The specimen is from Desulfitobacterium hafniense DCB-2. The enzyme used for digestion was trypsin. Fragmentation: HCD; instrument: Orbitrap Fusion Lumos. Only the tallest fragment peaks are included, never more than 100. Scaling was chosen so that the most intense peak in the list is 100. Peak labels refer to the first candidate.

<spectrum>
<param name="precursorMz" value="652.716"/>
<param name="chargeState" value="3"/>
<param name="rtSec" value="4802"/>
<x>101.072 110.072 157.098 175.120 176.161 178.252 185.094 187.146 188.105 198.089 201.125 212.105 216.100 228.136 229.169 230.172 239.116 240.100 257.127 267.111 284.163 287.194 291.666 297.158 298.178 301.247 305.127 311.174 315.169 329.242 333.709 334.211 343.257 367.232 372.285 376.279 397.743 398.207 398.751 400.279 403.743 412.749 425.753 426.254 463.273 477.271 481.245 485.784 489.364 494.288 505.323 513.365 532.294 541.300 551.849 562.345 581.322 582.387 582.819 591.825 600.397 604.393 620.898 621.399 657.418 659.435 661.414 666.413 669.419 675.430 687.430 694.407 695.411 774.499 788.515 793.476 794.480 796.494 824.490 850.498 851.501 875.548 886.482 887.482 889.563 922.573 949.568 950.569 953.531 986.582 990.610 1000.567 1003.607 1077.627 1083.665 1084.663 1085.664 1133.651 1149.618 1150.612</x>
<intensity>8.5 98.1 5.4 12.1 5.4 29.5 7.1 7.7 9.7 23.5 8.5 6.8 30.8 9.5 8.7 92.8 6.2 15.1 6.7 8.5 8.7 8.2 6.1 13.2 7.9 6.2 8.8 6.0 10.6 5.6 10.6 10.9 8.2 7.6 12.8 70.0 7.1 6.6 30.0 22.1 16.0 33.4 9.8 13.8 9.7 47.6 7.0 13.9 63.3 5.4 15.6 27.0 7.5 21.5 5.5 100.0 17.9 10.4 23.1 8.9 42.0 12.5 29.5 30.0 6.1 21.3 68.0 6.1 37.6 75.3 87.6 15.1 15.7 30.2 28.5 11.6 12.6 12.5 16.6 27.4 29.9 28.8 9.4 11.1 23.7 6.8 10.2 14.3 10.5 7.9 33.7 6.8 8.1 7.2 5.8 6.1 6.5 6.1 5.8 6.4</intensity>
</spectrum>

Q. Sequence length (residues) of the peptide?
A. The peptide is 14 residues long.

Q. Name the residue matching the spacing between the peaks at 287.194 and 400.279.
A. The gap equals 113.085 and corresponds to leucine or isoleucine (L/I), which has a residue mass of 113.084.

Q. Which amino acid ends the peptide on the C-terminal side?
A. That is lysine (K).

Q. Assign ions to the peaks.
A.
110.072	Imm-H
230.172	whole tag
687.430	b_5
376.279	y_1
661.414	y_4
489.364	y_2
477.271	b_7++
600.397	b_4
669.419	b_5-H2O
412.749	b_6++
774.499	y_5
875.548	y_6
513.365	b_3
582.819	b_9-H2O++
400.279	b_2
541.300	b_8++
659.435	a_5
824.490	b_6
403.743	b_6-H2O++
372.285	a_2
604.393	y_3
796.494	a_6
953.531	b_7
582.387	b_4-H2O
591.825	b_9++
201.125	int IS
101.072	Imm-Q
267.111	int HE
287.194	b_1
1003.607	y_7
986.582	y_7-NH3
532.294	b_8-H2O++
239.116	int HE-CO

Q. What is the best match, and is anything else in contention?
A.
#1 [TMT6plex]-GLISSHEQTIGDLK[TMT6plex] (confidence 99%)

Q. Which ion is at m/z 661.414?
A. The ion y_4 accounts for m/z 661.414: the last 4 residues (GDLK), charge 1+.